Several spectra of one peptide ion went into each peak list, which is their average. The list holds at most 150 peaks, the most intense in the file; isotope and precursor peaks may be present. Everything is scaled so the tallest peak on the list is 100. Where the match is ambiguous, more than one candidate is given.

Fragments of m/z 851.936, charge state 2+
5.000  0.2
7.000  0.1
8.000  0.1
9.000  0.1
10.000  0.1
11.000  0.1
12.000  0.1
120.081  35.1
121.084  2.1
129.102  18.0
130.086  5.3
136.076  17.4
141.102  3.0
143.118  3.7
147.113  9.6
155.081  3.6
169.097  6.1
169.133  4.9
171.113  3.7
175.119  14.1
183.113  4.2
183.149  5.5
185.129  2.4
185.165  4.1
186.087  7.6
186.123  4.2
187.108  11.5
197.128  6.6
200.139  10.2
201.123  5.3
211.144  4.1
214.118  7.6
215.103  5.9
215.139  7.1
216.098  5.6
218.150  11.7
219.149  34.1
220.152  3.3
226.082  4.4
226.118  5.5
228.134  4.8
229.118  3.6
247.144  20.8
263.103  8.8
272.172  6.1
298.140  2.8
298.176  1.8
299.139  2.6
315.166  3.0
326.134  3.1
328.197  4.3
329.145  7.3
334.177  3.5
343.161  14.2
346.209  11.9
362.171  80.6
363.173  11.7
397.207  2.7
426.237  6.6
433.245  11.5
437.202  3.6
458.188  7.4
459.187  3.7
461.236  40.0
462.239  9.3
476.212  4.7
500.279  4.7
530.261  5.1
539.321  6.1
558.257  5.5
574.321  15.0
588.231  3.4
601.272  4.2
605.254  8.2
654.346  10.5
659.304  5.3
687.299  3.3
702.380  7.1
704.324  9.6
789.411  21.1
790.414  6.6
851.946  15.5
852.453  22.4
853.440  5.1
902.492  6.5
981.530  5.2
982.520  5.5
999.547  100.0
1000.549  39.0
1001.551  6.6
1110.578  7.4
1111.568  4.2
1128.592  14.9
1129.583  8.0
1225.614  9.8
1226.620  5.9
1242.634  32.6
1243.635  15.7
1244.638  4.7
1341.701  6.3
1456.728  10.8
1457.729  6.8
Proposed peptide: VFDVNEPLSQLN(deam)QAK
Conf.: 60%
Lower-ranked matches: VFDVNEPLSQIN(deam)QAK (30%)
What each peak is (top candidate): immonium F = 120.081; immonium F 13C = 121.084; y1-H2O = 129.102; y1-NH3 = 130.086; y1 = 147.113; int PL-CO = 183.149; int VN-CO = 186.123; int DV-CO = 187.108; y2-H2O = 200.139; y2-NH3 = 201.123; int PL = 211.144; int VN = 214.118; int DV = 215.103; int SQ = 216.098; y2 = 218.150; a2 = 219.149; a2 13C = 220.152; int LN(deam) = 229.118; b2 = 247.144; int FD = 263.103; int PLS = 298.176; y3-H2O = 328.197; int DVN = 329.145; a3 = 334.177; int VNE = 343.161; y3 = 346.209; b3 = 362.171; b3 13C = 363.173; int PLSQ = 426.237; a4 = 433.245; int DVNE = 458.188; int DVNE 13C = 459.187; b4 = 461.236; b4 13C = 462.239; int FDVN = 476.212; y9++ = 500.279; int PLSQL = 539.321; b5-NH3 = 558.257; y5 = 574.321; int PLSQLN(deam) = 654.346; b6-NH3 = 687.299; y6 = 702.380; b6 = 704.324; y7 = 789.411; y7 13C = 790.414; precursor++ = 851.946; precursor++ 13C = 852.453; y8 = 902.492; y9-H2O = 981.530; y9-NH3 = 982.520; y9 = 999.547; y9 13C = 1000.549; y9 13C2 = 1001.551; y10-H2O = 1110.578; y10-H2O 13C = 1111.568; y10 = 1128.592; y10 13C = 1129.583; b11-NH3 = 1225.614; b11-NH3 13C = 1226.620; b11 = 1242.634; b11 13C = 1243.635; b11 13C2 = 1244.638; y12 = 1341.701; y13 = 1456.728; y13 13C = 1457.729

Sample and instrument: Derived from Escherichia coli. The fragments were produced by HCD.